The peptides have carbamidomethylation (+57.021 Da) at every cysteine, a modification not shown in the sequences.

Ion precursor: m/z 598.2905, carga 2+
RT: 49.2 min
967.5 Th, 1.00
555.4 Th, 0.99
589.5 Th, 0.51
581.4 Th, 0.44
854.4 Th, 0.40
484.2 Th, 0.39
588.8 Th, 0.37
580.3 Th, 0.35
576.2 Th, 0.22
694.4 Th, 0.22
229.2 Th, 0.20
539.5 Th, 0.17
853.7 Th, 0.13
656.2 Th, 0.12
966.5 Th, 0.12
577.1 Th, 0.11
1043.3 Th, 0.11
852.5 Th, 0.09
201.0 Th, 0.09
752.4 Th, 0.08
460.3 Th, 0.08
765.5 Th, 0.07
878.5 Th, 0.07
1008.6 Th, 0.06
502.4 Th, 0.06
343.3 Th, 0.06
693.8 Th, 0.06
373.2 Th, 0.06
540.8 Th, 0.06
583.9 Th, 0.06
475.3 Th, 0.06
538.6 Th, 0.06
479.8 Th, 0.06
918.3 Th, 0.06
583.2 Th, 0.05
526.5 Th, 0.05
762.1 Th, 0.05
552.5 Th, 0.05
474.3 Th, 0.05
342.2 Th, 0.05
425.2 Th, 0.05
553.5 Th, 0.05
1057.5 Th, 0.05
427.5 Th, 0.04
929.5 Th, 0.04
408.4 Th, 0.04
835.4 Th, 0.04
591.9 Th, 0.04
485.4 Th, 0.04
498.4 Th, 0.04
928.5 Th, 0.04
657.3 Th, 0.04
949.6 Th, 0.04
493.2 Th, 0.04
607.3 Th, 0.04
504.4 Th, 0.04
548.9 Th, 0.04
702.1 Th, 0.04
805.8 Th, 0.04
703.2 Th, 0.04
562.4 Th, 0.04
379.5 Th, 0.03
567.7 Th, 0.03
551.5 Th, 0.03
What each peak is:
373.2: y3
460.3: y4
607.3: y5
694.4: y6
854.4: y7
967.5: y8
548.9: y9++
229.2: b2
342.2: b3
502.4: b4
201.0: a2
474.3: a4
484.2: b4-H2O or y8++
589.5: p-H2O++
Proposed peptide: VELCSFSGYK(+6)
Probability: 99%
Modifications: a heavy SILAC label on K10; Precursor mass error: -1.8 ppm; Intensity explained: 39%; Bond coverage: 7 of 9; Neutral mass: 1194.566 Da; Order not shown by the fragments: G8-K10

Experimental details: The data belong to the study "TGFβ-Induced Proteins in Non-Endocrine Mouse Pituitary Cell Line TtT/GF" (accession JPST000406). The sample derives from Mus musculus. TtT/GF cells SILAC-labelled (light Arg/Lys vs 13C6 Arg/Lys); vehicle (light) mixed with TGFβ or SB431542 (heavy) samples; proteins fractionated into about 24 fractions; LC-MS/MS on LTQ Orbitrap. Experimental condition: strain: TtT/GF; material: cultured cells; silac mix: vehicle (light) and TGFβ (heavy); fraction: fraction 7. The proteins underwent trypsin digestion. The data come from LTQ Orbitrap. MS2 resolution: low (0.5 m/z tolerance).